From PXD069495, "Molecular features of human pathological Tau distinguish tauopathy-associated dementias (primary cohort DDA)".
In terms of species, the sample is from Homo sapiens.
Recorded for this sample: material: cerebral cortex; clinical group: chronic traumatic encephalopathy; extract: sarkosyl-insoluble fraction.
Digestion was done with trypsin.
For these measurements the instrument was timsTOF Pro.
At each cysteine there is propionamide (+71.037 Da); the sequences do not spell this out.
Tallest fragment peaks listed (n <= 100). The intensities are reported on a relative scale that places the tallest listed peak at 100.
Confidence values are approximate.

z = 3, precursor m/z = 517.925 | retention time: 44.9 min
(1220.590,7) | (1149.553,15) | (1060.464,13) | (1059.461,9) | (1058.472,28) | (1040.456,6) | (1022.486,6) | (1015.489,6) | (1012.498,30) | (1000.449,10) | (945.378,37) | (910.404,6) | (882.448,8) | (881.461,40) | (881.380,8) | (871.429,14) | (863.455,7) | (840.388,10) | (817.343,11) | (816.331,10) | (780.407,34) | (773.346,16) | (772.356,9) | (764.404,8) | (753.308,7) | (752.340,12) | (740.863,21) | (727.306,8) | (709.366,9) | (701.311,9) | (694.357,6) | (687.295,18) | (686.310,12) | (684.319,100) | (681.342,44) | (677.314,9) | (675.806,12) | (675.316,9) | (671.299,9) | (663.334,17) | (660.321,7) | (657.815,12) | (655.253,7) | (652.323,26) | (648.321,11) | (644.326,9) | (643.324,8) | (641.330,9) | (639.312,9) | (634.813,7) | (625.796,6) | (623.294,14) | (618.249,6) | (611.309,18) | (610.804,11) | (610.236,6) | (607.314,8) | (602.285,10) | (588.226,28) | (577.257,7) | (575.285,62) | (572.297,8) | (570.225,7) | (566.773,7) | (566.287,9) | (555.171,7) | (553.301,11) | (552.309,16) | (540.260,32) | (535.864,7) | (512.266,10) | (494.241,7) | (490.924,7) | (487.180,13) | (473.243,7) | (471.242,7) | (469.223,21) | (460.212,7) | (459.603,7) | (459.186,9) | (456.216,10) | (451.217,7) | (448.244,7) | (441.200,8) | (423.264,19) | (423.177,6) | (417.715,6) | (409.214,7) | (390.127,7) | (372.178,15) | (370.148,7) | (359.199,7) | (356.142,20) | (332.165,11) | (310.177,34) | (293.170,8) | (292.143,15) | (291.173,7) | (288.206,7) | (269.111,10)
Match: AIM[Oxidation]AHMTVEEIYK
Match confidence: near certain
Other possibilities: -
PTMs: oxidation on M3
Matched intensity: 51%
Cleavages seen: 11 of 12
Protein's organism: Homo sapiens
Peak identities:
310.177 y2
332.165 b3
372.178 internal-EEI
423.264 y3
469.223 internal-IM[Oxidation]AH
471.242 internal-VEEI
487.180 internal-M[Oxidation]AHM
494.241 y12^3
512.266 a5
540.260 b5
552.309 y4
566.287 y9-18^2
566.773 y9-17^2
575.285 y9^2
602.285 y10-17^2
610.804 y10^2
652.323 y11-64^2
663.334 y5-18
671.299 b6
675.316 y11-18^2
675.806 y11-17^2
681.342 y5
684.319 y11^2
740.863 y12^2
772.356 b7
780.407 y6
863.455 y7-18
871.429 b8
881.461 y7
1000.449 b9
1012.498 y8
1149.553 y9
1220.590 y10